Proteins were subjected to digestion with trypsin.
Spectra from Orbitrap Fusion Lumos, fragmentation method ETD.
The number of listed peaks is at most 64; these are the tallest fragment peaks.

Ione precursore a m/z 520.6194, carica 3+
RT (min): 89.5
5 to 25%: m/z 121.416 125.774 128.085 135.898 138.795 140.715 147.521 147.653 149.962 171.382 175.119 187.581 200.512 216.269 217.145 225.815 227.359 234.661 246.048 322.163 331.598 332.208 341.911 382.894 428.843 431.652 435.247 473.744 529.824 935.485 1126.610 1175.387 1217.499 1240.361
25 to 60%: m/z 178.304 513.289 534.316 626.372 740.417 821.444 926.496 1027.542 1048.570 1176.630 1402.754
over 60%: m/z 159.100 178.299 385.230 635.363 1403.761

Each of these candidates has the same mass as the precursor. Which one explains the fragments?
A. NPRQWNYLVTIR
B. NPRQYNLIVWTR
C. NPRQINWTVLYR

Option C. Count of matched c and z ions: 6 for A, 6 for B and 17 for C.

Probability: 0.99
What each peak is:
175.119 → y1
159.100 → z1
322.163 → z2
435.247 → z3
534.316 → z4
635.363 → z5
821.444 → z6
935.485 → z7
1048.570 → z8
1176.630 → z9
385.230 → c3
513.289 → c4
626.372 → c5
740.417 → c6
926.496 → c7
1027.542 → c8
1126.610 → c9
1402.754 → c11
1403.761 → c11 iso1